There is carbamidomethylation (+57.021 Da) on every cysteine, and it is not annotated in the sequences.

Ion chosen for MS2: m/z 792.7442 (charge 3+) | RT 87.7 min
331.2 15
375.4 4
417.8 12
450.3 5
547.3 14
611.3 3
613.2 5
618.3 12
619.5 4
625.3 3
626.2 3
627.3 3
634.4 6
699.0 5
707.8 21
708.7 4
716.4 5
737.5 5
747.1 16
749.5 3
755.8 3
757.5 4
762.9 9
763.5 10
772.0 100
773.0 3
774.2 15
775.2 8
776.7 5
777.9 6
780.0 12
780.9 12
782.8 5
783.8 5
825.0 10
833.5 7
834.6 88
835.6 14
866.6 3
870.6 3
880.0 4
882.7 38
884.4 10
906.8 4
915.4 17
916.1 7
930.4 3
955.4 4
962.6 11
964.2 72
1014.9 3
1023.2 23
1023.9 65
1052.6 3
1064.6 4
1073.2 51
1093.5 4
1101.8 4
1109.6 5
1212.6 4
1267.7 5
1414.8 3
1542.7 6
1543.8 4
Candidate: CAVLYDR[+6.0201]PASQFQPLAGDISR[+6.0201], probability 0.90
Chemical formula: C91[13C]12H162N30O32S; Calculated monoisotopic mass: 2375.2095 Da; Mass error: +0.5 ppm; Intensity explained: 55%; Backbone bonds with an ion: 8 of 20; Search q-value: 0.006; Protein: Chitobiosyldiphosphodolichol beta-mannosyltransferase (ALG1, P16661); Measured neutral mass: 2375.211 Da; Residues the ladder does not order: C1-A2, L4-R7, P8-A9, S10-Q11, L15-R21
Peak assignments:
331.2 15 b3
375.4 4 ?
417.8 12 y8²⁺
450.3 5 ?
547.3 14 ?
611.3 3 ?
613.2 5 ?
618.3 12 ?
619.5 4 ?
625.3 3 ?
626.2 3 ?
627.3 3 ?
634.4 6 b11²⁺
699.0 5 ?
707.8 21 b12²⁺
708.7 4 ?
716.4 5 ?
737.5 5 y7
747.1 16 y14²⁺
749.5 3 ?
755.8 3 ?
757.5 4 ?
762.9 9 b13-H2O²⁺
763.5 10 ?
772.0 100 b13²⁺
773.0 3 ?
774.2 15 ?
775.2 8 ?
776.7 5 ?
777.9 6 ?
780.0 12 ?
780.9 12 ?
782.8 5 ?
783.8 5 ?
825.0 10 ?
833.5 7 ?
834.6 88 y8
835.6 14 y8 iso1
866.6 3 b7-H2O
870.6 3 ?
880.0 4 ?
882.7 38 ?
884.4 10 b7
906.8 4 ?
915.4 17 ?
916.1 7 ?
930.4 3 ?
955.4 4 ?
962.6 11 y9
964.2 72 ?
1014.9 3 ?
1023.2 23 ?
1023.9 65 y18²⁺
1052.6 3 b9
1064.6 4 ?
1073.2 51 y19²⁺
1093.5 4 ?
1101.8 4 ?
1109.6 5 y10
1212.6 4 ?
1267.7 5 b11
1414.8 3 b12
1542.7 6 b13
1543.8 4 b13 iso1

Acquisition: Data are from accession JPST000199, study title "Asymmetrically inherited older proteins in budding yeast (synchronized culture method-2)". The material is from Saccharomyces cerevisiae. Virgin G1 cells cell-surface biotinylated, one synchronized cycle with stable-isotope amino acid labelling of new proteins; mothers and daughters separated; proteins fractionated (24 fractions) and analysed by LC-MS/MS on LTQ Orbitrap. Sample conditions: run type: fraction series; material: daughter cells; time: one synchronized cell cycle from virgin G1 cells; fraction: 8. The digest was prepared with trypsin. Spectra from LTQ Orbitrap. Low-resolution MS/MS; allow 0.5 m/z on fragment masses.